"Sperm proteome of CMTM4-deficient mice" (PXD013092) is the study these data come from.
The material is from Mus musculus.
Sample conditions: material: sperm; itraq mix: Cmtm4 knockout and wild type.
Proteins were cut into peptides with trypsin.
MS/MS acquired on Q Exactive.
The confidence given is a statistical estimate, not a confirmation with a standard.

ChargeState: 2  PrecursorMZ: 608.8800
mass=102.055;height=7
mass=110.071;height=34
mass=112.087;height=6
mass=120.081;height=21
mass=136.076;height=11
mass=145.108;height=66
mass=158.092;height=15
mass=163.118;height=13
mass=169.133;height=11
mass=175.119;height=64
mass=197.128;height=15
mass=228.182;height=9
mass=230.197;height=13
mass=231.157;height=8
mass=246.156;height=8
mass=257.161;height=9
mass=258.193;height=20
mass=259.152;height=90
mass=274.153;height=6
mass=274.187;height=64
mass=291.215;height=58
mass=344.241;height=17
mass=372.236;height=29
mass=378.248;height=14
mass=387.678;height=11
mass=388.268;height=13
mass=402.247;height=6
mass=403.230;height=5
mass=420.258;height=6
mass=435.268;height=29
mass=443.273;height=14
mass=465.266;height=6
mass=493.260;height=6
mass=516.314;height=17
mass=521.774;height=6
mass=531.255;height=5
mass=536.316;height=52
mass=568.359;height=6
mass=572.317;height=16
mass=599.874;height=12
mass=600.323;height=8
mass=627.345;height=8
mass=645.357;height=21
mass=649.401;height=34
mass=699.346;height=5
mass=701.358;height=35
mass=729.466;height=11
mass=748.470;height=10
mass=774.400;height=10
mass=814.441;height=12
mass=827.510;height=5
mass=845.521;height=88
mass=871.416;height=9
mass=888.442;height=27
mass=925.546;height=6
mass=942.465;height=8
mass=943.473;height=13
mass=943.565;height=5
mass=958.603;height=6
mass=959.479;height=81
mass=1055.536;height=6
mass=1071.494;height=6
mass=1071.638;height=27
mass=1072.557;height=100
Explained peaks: cleaved tag at 145.108; a1 at 231.157; b1 at 259.152; y1-NH3 at 274.187; y1 at 291.215; a2 at 344.241; b2 at 372.236; y2 at 378.248; y3 at 435.268; y4 at 536.316; b4 at 568.359; parent-H2O 2+ at 599.874; y5 at 649.401; y6 at 748.470; y7-H2O at 827.510; y7 at 845.521; y8 at 958.603
Top hit: [+144.1021]-NIPVITGSK[+144.1021]
Confidence: 99%
Modifications: an iTRAQ 4-plex tag on the N-terminus and an iTRAQ 4-plex tag on K9 | Elemental formula: C49[13C]6H97N13[15N]2O15 | Source protein: Prohibitin (1700071K01Rik, Q3V2K0) | Residues: 75-83 | Organism: Mus musculus | Order taken from the database: none